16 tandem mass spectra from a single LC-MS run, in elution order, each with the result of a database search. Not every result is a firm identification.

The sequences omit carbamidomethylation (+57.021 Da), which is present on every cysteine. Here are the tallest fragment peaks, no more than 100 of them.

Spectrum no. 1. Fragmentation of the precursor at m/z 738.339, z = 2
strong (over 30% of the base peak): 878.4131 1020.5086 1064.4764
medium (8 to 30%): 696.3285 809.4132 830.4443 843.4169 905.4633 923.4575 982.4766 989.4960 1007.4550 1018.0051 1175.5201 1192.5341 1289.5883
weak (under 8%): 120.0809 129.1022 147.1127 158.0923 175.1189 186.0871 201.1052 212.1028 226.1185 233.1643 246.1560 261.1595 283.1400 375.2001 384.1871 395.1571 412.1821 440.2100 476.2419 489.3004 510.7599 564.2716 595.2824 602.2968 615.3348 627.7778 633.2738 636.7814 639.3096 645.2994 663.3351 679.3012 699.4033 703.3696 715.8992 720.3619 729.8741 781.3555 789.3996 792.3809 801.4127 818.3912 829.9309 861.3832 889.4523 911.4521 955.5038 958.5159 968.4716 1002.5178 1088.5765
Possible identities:
* NAPQGEPWGYEAR selected as M+1, very high, 98%
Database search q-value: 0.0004; Residues whose order the peaks leave open: N1-A2, G9-Y10
Assignments: {"y1": 175.1189, "y2": 246.1560, "y3": 375.2001, "y5": 595.2824, "y6": 781.3555, "y7": 878.4131, "y8": 1007.4550, "y9": 1064.4764, "y10": 1192.5341, "y11": 1289.5883, "y11^2": 645.2994, "b2": 186.0871, "b3": 283.1400, "y7-NH3": 861.3832, "y10-NH3": 1175.5201, "y11-NH3^2": 636.7814, "a2": 158.0923, "PQ internal": 226.1185, "PQGE internal": 412.1821}

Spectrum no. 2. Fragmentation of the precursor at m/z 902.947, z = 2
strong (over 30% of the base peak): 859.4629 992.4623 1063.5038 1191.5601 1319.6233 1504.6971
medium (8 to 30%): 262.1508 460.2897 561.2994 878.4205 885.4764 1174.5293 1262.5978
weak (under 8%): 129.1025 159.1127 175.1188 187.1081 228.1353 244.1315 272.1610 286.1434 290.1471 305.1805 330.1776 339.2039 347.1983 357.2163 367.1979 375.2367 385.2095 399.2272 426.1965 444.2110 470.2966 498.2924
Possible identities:
* SVLGGAGAQANSTESALDR selected as M+1, very high, 99%
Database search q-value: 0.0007; Residues whose order the peaks leave open: S1-V2, G5-A6, S12-E14, S15-L17
Assignments: {"y1": 175.1188, "y2": 290.1471, "y5": 561.2994, "y8": 878.4205, "y9": 992.4623, "y10": 1063.5038, "y11": 1191.5601, "y12": 1262.5978, "y13": 1319.6233, "y16": 1504.6971, "b2": 187.1081, "b4": 357.2163, "y11-NH3": 1174.5293, "b4-H2O": 339.2039, "a2": 159.1127, "LGG internal": 228.1353, "SAL internal": 272.1610}

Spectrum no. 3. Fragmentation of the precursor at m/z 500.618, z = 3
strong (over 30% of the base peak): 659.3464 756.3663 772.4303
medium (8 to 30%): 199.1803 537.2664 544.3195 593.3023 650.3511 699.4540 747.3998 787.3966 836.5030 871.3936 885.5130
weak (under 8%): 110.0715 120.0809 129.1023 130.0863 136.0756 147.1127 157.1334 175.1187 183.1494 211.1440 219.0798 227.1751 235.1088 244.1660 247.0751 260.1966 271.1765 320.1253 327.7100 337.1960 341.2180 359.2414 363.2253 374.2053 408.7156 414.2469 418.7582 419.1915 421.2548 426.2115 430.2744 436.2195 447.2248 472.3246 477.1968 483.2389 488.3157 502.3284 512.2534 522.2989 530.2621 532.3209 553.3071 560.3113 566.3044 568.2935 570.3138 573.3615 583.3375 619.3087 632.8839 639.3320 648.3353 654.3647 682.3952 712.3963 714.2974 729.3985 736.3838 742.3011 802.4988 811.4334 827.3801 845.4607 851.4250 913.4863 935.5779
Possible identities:
* KHFLGVAPLTW(diox)AK, high, 90%
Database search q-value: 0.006; Residues whose order the peaks leave open: K1-G5, V6-A7, W11-A12
Assignments: {"y1": 147.1127, "y3": 436.2195, "y4": 537.2664, "y5": 650.3511, "y6": 747.3998, "y6^2": 374.2053, "b5": 583.3375, "y1-H2O": 129.1023, "y1-NH3": 130.0863, "y3-NH3": 419.1915, "y6-H2O": 729.3985, "b5-NH3": 566.3044, "imm H": 110.0715, "imm F": 120.0809}

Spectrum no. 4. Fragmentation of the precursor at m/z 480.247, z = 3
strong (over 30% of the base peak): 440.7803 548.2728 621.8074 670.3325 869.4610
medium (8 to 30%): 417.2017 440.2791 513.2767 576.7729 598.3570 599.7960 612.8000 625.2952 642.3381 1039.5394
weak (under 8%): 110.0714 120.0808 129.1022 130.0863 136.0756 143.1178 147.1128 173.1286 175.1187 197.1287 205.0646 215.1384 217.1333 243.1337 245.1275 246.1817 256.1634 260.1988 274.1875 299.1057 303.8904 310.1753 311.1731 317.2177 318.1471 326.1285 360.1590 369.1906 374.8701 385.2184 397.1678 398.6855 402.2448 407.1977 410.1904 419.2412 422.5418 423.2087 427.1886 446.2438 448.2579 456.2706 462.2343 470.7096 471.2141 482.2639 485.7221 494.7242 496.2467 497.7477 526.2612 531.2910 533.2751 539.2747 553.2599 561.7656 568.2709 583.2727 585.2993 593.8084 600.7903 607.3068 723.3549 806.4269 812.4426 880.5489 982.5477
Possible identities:
* VPFTISPGSEQVR and a sodium ion in place of a proton (+21.982 Da), position not fixed by the fragments, high, 90%
Assignments: {"y1": 175.1187, "y2": 274.1875, "y3": 402.2448, "y9^2": 497.7477, "y10^2": 548.2728, "y11^2": 621.8074, "y12^2": 670.3325, "b2": 197.1287, "y3-NH3": 385.2184, "y11-H2O^2": 612.8000, "imm F": 120.0808}

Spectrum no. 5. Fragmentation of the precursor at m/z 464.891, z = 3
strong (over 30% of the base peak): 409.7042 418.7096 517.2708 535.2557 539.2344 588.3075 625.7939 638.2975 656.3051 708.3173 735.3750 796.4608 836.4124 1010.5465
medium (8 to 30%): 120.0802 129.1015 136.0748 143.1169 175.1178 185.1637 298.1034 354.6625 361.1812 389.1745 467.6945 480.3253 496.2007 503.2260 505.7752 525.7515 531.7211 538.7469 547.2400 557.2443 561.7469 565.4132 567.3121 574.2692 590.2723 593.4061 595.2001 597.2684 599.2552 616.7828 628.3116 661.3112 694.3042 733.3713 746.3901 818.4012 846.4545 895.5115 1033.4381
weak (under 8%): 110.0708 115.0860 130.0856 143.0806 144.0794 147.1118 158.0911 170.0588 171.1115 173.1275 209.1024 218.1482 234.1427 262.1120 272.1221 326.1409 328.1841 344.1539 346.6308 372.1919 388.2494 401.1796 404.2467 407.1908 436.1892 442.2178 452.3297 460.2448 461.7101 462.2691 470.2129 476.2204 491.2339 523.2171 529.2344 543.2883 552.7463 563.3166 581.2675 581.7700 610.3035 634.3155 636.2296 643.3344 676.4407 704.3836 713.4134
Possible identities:
* AAAEVDPLEAGLAK + a calcium ion in place of two protons (+37.947 Da) (site open), high, 90%
Assignments: {"y1": 147.1118, "y2": 218.1482, "y4": 388.2494, "y8": 836.4124, "y8^2": 418.7096, "y9^2": 476.2204, "y10^2": 525.7515, "y11^2": 590.2723, "y12^2": 625.7939, "y13^2": 661.3112, "b2": 143.0806, "b5": 442.2178, "b6": 557.2443, "y1-H2O": 129.1015, "y1-NH3": 130.0856, "y7-H2O^2": 361.1812, "y8-H2O": 818.4012, "y8-H2O^2": 409.7042, "y11-H2O^2": 581.2675, "y11-NH3^2": 581.7700, "y12-H2O^2": 616.7828, "b6-H2O": 539.2344, "a2": 115.0860, "AAE internal": 272.1221}

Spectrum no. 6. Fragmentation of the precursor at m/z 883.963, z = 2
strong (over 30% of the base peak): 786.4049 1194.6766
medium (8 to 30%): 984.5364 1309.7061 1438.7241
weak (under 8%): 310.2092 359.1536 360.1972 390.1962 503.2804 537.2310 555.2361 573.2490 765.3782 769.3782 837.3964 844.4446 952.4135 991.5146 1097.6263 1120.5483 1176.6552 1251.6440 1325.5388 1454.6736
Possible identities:
* VGTAEDPIVVPSLEGQR, low, 40%
Assignments: {"y3": 360.1972, "y7": 786.4049, "y9": 984.5364, "y10": 1097.6263, "y11": 1194.6766, "y12": 1309.7061, "b6": 573.2490, "y7-NH3": 769.3782, "b6-H2O": 555.2361, "b8-H2O": 765.3782, "PIV internal": 310.2092, "GTAE internal": 359.1536}

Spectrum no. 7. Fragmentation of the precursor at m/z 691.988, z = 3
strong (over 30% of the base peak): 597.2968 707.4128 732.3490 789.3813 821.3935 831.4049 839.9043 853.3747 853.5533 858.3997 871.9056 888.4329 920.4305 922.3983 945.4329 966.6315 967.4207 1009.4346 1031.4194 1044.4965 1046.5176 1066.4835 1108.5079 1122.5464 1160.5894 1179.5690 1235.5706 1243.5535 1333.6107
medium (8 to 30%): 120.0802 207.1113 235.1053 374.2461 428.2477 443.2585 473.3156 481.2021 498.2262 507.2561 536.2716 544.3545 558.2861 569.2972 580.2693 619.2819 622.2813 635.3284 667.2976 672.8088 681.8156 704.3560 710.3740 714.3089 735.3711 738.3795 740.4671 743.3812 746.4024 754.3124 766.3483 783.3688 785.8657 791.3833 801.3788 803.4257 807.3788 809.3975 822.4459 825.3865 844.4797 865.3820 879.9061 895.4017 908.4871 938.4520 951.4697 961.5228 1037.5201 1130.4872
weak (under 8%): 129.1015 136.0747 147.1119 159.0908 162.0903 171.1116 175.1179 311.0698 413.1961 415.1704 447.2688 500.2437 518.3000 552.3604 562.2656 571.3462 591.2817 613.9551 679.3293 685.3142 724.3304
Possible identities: unknown

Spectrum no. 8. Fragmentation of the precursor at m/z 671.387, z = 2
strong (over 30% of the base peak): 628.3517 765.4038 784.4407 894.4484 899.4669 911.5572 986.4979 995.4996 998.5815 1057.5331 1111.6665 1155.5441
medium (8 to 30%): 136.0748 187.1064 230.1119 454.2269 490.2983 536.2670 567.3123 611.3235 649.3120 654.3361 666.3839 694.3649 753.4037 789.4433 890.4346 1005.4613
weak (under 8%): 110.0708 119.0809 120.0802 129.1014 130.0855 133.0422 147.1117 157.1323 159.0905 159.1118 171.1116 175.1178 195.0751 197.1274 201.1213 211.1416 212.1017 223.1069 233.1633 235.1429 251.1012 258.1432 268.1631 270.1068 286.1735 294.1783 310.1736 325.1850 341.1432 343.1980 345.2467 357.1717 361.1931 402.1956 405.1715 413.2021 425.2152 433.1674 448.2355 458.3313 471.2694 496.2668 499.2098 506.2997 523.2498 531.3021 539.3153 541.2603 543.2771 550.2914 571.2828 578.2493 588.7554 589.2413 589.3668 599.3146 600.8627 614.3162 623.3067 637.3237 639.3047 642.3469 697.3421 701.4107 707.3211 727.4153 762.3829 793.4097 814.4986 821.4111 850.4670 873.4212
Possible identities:
* TQLSPLNEIVVK selected as M+1, very high, 99%
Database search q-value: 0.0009; Residues whose order the peaks leave open: T1-Q2, N7-E8
Assignments: {"y1": 147.1117, "y3": 345.2467, "y4": 458.3313, "y6": 701.4107, "y7": 814.4986, "y8": 911.5572, "y9": 998.5815, "y10": 1111.6665, "b2": 230.1119, "b3": 343.1980, "y1-H2O": 129.1014, "y1-NH3": 130.0855, "b2-H2O": 212.1017, "b3-H2O": 325.1850, "b4-NH3": 413.2021}

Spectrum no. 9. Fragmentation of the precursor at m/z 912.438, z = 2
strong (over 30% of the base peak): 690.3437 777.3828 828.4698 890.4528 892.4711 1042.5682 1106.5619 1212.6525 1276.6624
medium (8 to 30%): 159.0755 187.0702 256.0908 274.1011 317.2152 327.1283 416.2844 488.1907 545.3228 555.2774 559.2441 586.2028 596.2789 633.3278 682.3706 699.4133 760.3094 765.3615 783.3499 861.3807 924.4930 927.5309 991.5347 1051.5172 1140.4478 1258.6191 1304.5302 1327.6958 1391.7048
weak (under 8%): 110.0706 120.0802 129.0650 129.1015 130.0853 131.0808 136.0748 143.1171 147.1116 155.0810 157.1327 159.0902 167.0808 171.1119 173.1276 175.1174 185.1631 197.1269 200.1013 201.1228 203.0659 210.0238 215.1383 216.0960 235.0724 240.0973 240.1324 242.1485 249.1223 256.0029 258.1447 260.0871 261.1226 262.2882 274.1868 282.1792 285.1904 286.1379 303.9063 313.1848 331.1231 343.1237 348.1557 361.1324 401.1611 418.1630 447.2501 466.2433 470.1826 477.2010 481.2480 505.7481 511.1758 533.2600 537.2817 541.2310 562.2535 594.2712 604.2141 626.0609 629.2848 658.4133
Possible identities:
* DASASDGIDVSM(ox)LEVAVK selected as M+1, very high, 99%
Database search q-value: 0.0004; Residues whose order the peaks leave open: D1-A2, A4-S5, S11-M12, A16-V17
Assignments: {"y1": 147.1116, "y3": 317.2152, "y4": 416.2844, "y5": 545.3228, "y6": 658.4133, "y8": 892.4711, "y9": 991.5347, "y10": 1106.5619, "y12": 1276.6624, "y13": 1391.7048, "b2": 187.0702, "b3": 274.1011, "b7": 604.2141, "y1-H2O": 129.1015, "y1-NH3": 130.0853, "y8-CH4SO": 828.4698, "y10-CH4SO": 1042.5682, "y13-CH4SO": 1327.6958, "b3-H2O": 256.0908, "b4-H2O": 327.1283, "b7-H2O": 586.2028, "a2": 159.0755, "SDG internal": 260.0871, "DGI internal": 286.1379, "ASDG internal": 331.1231, "SM(ox)L internal": 348.1557, "SASD internal": 361.1324, "DGID internal": 401.1611}

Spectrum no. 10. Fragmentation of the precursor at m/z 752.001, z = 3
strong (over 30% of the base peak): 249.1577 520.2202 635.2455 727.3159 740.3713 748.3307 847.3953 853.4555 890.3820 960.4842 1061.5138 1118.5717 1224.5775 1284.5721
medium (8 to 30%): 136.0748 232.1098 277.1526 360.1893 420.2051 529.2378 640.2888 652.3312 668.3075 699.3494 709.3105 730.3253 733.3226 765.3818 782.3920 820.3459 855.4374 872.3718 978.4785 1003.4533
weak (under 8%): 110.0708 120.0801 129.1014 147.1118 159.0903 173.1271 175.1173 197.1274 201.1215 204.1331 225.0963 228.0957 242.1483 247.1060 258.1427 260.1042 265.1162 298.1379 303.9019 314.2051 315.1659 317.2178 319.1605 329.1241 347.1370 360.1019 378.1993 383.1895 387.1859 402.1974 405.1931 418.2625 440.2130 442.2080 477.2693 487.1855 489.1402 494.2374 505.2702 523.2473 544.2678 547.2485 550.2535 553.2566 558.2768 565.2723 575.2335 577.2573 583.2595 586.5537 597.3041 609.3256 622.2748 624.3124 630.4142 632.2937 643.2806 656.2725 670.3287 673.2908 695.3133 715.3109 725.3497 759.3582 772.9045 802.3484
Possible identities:
* CVSLSWSADGSTLYSGYTDGK, very high, 99%
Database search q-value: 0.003; Residues whose order the peaks leave open: C1-V2, L4-S5, A8-T12
Assignments: {"y1": 147.1118, "y2": 204.1331, "y3": 319.1605, "y4": 420.2051, "y5": 583.2595, "y6": 640.2888, "y7": 727.3159, "y8": 890.3820, "y9": 1003.4533, "b2": 260.1042, "b3": 347.1370, "b5": 547.2485, "b6": 733.3226, "b7": 820.3459, "y1-H2O": 129.1014, "y4-H2O": 402.1974, "y6-H2O": 622.2748, "y7-H2O": 709.3105, "y8-H2O": 872.3718, "y13-H2O^2": 673.2908, "b3-H2O": 329.1241, "b4-H2O": 442.2080, "b5-H2O": 529.2378, "b6-H2O": 715.3109, "b7-H2O": 802.3484, "a2": 232.1098, "TLY-H2O internal": 360.1893, "TLY internal": 378.1993, "imm Y": 136.0748, "imm W": 159.0903}

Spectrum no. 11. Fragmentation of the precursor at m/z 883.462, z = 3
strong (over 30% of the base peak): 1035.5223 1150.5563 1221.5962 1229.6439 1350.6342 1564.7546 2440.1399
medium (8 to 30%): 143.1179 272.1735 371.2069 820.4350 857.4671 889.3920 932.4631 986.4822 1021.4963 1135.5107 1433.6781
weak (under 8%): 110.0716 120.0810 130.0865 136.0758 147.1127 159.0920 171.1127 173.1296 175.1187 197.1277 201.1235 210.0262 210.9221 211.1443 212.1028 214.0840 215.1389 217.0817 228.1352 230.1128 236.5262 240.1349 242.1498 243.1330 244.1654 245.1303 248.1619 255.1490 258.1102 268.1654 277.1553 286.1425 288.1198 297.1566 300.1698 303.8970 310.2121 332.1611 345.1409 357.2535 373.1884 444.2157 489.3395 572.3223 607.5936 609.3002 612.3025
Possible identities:
* AVADTGALATLVTLEADGASSEDLKTK selected as M+1, high, 90%
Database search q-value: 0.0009; Residues whose order the peaks leave open: A1-V2, D4-V12, T13-L14, G18-S20, S21-D23, L24-K25
Assignments: {"y1": 147.1127, "y2": 248.1619, "y4": 489.3395, "y7": 820.4350, "y10": 1035.5223, "y11": 1150.5563, "y12": 1221.5962, "y13": 1350.6342, "y15": 1564.7546, "b2": 171.1127, "b3": 242.1498, "y1-NH3": 130.0865, "a2": 143.1179, "VT-CO internal": 173.1296, "TL-H2O internal": 197.1277, "VT internal": 201.1235, "TGA-H2O internal": 212.1028, "TL internal": 215.1389, "DT internal": 217.0817, "TGA internal": 230.1128, "LE internal": 243.1330, "ADT internal": 288.1198, "ADTG internal": 345.1409}

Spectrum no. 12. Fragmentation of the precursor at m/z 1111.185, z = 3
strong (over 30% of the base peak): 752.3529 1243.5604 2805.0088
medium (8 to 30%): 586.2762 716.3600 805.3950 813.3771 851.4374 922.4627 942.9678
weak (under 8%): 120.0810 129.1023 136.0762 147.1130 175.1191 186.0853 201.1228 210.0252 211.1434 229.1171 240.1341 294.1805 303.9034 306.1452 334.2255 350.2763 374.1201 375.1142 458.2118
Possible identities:
* EKMDVIDLEDEEIDAEVLSSM(ox)AVTQDNFK selected as M+2, high, 90%
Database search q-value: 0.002; Residues whose order the peaks leave open: E1-I6, D7-L18, S19-M21, T24-N27
Assignments: {"y1": 147.1130, "y2": 294.1805, "y6": 752.3529, "y7": 851.4374, "y8": 922.4627, "y11": 1243.5604, "b6": 716.3600, "y1-H2O": 129.1023, "b2-H2O": 240.1341, "b7-H2O": 813.3771, "LS internal": 201.1228, "ID internal": 229.1171, "EDE internal": 374.1201, "imm F": 120.0810}

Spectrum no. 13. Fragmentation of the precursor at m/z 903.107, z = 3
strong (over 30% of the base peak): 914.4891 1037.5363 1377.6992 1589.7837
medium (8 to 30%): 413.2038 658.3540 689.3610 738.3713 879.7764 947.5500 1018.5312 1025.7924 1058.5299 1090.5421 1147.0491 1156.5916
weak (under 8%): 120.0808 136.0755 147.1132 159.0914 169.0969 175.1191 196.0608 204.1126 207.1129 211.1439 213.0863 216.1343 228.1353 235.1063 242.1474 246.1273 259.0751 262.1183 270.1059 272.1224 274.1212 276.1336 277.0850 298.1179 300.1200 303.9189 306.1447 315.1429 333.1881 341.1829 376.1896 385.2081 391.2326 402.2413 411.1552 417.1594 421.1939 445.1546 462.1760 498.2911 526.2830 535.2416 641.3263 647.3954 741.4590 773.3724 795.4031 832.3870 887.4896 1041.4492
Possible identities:
* EM(ox)WQPSDLLPDPKDPYFLDQVR selected as M+2, moderate, 80%
Assignments: {"y1": 175.1191, "y3": 402.2413, "y8": 1037.5363, "y11": 1377.6992, "y11^2": 689.3610, "y13": 1589.7837, "y13^2": 795.4031, "b2": 277.0850, "y12-NH3^2": 738.3713, "b2-CH4SO": 213.0863, "b2-H2O": 259.0751, "b3-H2O": 445.1546, "LP internal": 211.1439, "QV internal": 228.1353, "PSD internal": 300.1200, "WQ internal": 315.1429, "DPK internal": 341.1829, "PSDL internal": 413.2038, "M(ox)WQ internal": 462.1760, "PSDLL internal": 526.2830, "imm F": 120.0808, "imm Y": 136.0755, "imm W": 159.0914}

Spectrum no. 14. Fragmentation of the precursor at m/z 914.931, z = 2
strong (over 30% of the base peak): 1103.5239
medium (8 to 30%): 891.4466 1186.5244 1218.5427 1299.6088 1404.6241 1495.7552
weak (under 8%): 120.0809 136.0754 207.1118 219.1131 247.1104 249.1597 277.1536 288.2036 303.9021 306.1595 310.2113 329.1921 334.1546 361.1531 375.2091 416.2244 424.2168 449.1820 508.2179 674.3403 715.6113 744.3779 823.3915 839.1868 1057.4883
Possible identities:
* YLFWDPDFAAWSPGR selected as M+1, very high, 99%
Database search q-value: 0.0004; Residues whose order the peaks leave open: Y1-L2, P6-D7, A9-W11, P13-R15
Assignments: {"y3": 329.1921, "y4": 416.2244, "y7": 744.3779, "y8": 891.4466, "y10": 1103.5239, "y11": 1218.5427, "y12": 1404.6241, "b2": 277.1536, "b3": 424.2168, "a2": 249.1597, "FA internal": 219.1131, "FW-CO internal": 306.1595, "FW internal": 334.1546, "FWD internal": 449.1820, "imm F": 120.0809, "imm Y": 136.0754}

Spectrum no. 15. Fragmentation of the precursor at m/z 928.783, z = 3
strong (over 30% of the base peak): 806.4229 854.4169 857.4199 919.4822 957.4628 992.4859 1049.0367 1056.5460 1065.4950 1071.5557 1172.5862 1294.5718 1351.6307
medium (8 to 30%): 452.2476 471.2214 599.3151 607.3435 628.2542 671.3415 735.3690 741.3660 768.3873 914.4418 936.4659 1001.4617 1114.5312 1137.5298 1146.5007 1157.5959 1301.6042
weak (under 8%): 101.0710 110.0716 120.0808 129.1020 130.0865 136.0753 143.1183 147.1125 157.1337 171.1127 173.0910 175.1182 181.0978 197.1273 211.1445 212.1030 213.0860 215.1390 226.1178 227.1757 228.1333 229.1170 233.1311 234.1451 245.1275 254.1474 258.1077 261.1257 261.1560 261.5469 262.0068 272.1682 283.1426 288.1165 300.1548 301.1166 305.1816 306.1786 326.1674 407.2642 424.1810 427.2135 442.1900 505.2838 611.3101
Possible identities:
* ALDCEVIGVSIDSVFTHLAFSQTPR with a sodium ion in place of a proton (+21.982 Da); the site is not settled, high, 90%
Assignments: {"y1": 175.1182, "y2": 272.1682, "y6": 735.3690, "y7": 806.4229, "y8": 919.4822, "y9": 1056.5460, "y16^2": 914.4418, "y18^2": 992.4859, "y19^2": 1049.0367, "b3": 300.1548, "b9": 957.4628, "b11": 1157.5959, "b12": 1294.5718, "a2": 157.1337, "IG internal": 171.1127, "LD internal": 229.1170, "imm Q": 101.0710, "imm H": 110.0716, "imm F": 120.0808}

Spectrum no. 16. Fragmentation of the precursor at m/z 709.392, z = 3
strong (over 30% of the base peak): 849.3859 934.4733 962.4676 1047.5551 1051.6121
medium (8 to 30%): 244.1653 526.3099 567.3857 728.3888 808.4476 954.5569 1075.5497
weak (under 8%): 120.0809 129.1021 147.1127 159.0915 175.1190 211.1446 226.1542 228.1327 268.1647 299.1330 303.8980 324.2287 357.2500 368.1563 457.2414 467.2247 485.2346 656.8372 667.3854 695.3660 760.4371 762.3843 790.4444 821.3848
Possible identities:
* GGWDNLLAIIPGGSSVPLLPK with a sodium ion in place of a proton (+21.982 Da) (unlocalised), low, 40%
Assignments: {"y1": 147.1127, "y2": 244.1653, "y3": 357.2500, "y5": 567.3857, "y10": 954.5569, "y11": 1051.6121, "y11^2": 526.3099, "b8": 849.3859, "b9": 962.4676, "b10": 1075.5497, "y1-H2O": 129.1021, "y2-H2O": 226.1542, "a8": 821.3848, "a9": 934.4733, "a10": 1047.5551, "IP internal": 211.1446, "NL internal": 228.1327, "IPG internal": 268.1647, "PGGS internal": 299.1330, "IIP internal": 324.2287, "PGGSSV internal": 485.2346, "imm W": 159.0915}

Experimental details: Derived from Polytomella sp. SAG 198.80. Sample details: strain: SAG 198.80; material: cells; medium: HAP medium with acetate (1 gC/L); time: exponential growth phase. The proteins had been digested by trypsin. The mass spectrometer used for acquisition was Q Exactive HF.